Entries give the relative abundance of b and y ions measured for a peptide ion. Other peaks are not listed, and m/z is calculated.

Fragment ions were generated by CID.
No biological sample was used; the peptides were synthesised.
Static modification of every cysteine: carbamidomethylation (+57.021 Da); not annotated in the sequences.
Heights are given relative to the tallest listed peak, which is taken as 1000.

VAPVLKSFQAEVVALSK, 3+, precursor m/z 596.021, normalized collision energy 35
	710.414 56 = y13²⁺
	808.475 1000 = y15²⁺

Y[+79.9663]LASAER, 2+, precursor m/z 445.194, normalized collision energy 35
	175.119 40 = y1
	304.162 140 = y2
	357.121 480 = b2
	375.199 200 = y3
	428.158 420 = b3
	462.231 590 = y4
	515.190 140 = b4
	533.268 1000 = y5
	586.227 60 = b5
	646.352 20 = y6
	715.270 50 = b6

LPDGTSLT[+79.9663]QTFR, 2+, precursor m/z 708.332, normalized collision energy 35
	211.144 30 = b2
	322.187 140 = y2
	326.171 170 = b3
	383.193 60 = b4
	423.235 220 = y3
	466.716 100 = y7²⁺
	484.240 110 = b5
	517.239 30 = y8²⁺
	545.750 60 = y9²⁺
	551.294 460 = y4
	571.272 100 = b6
	603.264 1000 = y10²⁺
	651.790 1000 = y11²⁺
	684.356 170 = b7
	732.308 110 = y5
	845.392 80 = y6
	865.370 40 = b8
	932.424 230 = y7
	993.429 80 = b9
	1033.471 60 = y8
	1090.493 160 = y9
	1094.477 10 = b10
	1205.520 120 = y10
	1241.545 30 = b11
	1302.573 10 = y11

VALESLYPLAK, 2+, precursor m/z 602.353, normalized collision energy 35
	171.113 20 = b2
	218.150 50 = y2
	284.197 140 = b3
	331.234 20 = y3
	413.239 260 = b4
	428.287 790 = y4
	500.271 100 = b5
	517.300 700 = y9²⁺
	552.819 30 = y10²⁺
	591.350 960 = y5
	613.356 210 = b6
	704.434 320 = y6
	776.419 390 = b7
	791.466 1000 = y7
	873.472 10 = b8
	920.509 540 = y8
	986.556 80 = b9
	1033.593 380 = y9
	1057.593 150 = b10
	1104.630 50 = y10

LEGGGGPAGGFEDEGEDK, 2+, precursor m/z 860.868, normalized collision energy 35
	262.140 30 = y2
	300.155 20 = b3
	357.177 20 = b4
	391.182 20 = y3
	414.198 30 = b5
	448.204 120 = y4
	471.220 30 = b6
	513.207 80 = y9²⁺
	541.717 20 = y10²⁺
	568.273 30 = b7
	577.246 240 = y5
	625.762 200 = y12²⁺
	639.310 90 = b8
	654.273 100 = y13²⁺
	682.784 50 = y14²⁺
	692.273 220 = y6
	696.331 90 = b9
	711.294 130 = y15²⁺
	739.805 1000 = y16²⁺
	753.353 100 = b10
	804.326 210 = y17²⁺
	821.316 210 = y7
	900.421 60 = b11
	968.384 160 = y8
	1025.406 360 = y9
	1029.464 90 = b12
	1082.427 630 = y10
	1144.491 170 = b13
	1153.464 60 = y11
	1250.517 430 = y12
	1273.533 50 = b14
	1307.539 160 = y13
	1330.555 30 = b15
	1364.560 80 = y14
	1421.582 40 = y15
	1459.597 60 = b16
	1478.603 90 = y16
	1574.624 50 = b17

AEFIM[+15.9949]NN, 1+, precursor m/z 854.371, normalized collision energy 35
	247.104 20 = y2
	348.155 160 = b3
	394.139 1000 = y3
	461.239 180 = b4
	507.223 420 = y4
	608.275 890 = b5
	654.292 940 = y5
	722.318 870 = b6
	783.334 20 = y6